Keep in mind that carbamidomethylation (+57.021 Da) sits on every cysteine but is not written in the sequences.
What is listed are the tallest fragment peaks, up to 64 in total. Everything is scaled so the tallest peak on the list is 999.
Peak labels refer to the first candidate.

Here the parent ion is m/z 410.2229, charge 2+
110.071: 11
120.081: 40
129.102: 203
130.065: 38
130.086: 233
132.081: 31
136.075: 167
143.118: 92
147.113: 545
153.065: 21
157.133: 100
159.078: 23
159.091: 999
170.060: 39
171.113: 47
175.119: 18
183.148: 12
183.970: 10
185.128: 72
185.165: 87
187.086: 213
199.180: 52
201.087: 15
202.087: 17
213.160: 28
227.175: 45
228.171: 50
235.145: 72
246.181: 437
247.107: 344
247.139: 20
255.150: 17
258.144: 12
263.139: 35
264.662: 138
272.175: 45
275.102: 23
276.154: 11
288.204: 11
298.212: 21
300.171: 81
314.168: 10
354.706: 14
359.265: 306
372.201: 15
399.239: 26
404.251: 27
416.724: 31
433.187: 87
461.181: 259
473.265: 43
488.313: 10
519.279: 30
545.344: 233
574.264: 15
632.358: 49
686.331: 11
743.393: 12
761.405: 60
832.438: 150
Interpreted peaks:
y1	147.113
y2	246.181
y3	359.265
b4	461.181
b5	574.264
y1-H2O	129.102
y1-NH3	130.086
y2-H2O	228.171
a4	433.187
Ranking:
1. ATQCLVK 0.65
Precursor neutral mass: 818.431 Da
Looks chimeric with: VAILAELDKEK, 3+, precursor 410.24. Ions: b2 171.113, y2 276.154, y3 404.251, y4 519.279, y5 632.358, y6 761.405, y7 832.438

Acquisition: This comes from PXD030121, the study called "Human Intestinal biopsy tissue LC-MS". Sampled organism(s): Homo sapiens. Experimental condition: material: colon biopsy tissue; clinical group: severe ulcerative colitis; treatment: none (no infliximab history). Cleavage enzyme: trypsin. Which instrument and fragmentation? Orbitrap Exploris 480 and HCD.